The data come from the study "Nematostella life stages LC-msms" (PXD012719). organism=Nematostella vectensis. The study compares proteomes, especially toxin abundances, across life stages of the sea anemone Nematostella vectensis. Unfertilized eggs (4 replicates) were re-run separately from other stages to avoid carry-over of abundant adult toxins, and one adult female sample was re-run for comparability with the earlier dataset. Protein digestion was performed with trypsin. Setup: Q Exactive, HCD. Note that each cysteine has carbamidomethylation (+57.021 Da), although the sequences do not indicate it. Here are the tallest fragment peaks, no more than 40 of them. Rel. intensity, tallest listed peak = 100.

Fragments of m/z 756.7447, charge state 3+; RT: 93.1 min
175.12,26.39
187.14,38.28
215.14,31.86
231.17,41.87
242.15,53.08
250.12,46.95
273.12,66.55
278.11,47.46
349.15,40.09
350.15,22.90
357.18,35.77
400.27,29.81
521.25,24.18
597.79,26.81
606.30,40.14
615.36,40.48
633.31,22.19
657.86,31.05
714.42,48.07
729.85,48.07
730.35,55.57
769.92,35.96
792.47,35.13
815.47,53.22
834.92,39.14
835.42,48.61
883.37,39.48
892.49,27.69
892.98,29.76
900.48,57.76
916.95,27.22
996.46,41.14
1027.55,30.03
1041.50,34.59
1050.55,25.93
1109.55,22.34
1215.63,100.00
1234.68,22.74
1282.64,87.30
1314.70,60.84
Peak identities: 175.12 -> y1, 400.27 -> y3, 615.36 -> y5, 815.47 -> y7, 1215.63 -> y11, 1314.70 -> y12, 657.86 -> y12++, 1027.55 -> y19++, 215.14 -> b2, 769.92 -> y14-NH3++, 187.14 -> a2, 273.12 -> int(TGN), 357.18 -> int(DIQ)
Interpretation: LTGNVDIQIVGDDLTVTNPKR
Posterior probability: 0.90
Lower-ranked matches: -
Calculated mass: 2267.2121 Da
Precursor mass error: +0.1 ppm
Intensity explained: 35%
Bond coverage: 7 of 20
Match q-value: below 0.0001
Protein: Enolase (NEMVEDRAFT_v1g229475, A7S5Z0)
Location: 308-328
Protein's organism: Nematostella vectensis
Order taken from the database: L1-T2, G3-I9, G11-L14, T15-V16, T17-N18, P19-K20